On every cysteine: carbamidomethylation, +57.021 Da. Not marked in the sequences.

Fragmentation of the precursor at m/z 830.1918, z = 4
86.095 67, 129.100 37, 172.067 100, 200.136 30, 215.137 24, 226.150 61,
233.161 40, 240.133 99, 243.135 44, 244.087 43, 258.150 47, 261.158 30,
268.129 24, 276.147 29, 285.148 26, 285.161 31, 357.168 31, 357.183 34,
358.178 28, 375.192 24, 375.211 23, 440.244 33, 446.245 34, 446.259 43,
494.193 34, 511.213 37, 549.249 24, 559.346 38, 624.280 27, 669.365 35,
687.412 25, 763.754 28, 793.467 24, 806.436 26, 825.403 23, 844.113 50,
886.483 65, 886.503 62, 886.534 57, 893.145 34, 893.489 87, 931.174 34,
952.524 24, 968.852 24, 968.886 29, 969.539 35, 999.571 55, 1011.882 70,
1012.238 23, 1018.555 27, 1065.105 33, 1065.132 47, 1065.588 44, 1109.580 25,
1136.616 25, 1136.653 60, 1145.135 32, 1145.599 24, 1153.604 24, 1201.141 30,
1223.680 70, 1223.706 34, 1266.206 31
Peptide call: GNLENLFLQCPKPTLQQISHIAQQLGLEK
Reliability: 0.99
Calculated monoisotopic mass: 3316.7602 Da
Precursor mass error: -6.7 ppm
Taxon: Homo sapiens
Order not shown by the fragments: G1-L3, N5-L6, F7-L8, P11-K12, P13-I18, A22-Q23, G26-K29
Peak labels:
446.259 → y4+
559.346 → y5+
687.412 → y6+
886.503 → y8+
999.571 → y9+
1136.653 → y10+
1223.680 → y11+
952.524 → y17++
1065.105 → y19++
1145.135 → y20++
763.754 → y20+++
806.436 → y21+++
893.145 → y23+++
968.852 → y25+++
1011.882 → y26+++
258.150 → y2-H2O+
1136.616 → y20-NH3++
268.129 → b3-NH3+
511.213 → b5-NH3+
549.249 → internal FLQC
86.095 → L/I immonium

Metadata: Organism of origin: Homo sapiens. The sample: material: induced pluripotent stem cells; strain: 32R1-P32. Digestion protease: trypsin. For these measurements the instrument was TripleTOF 5600.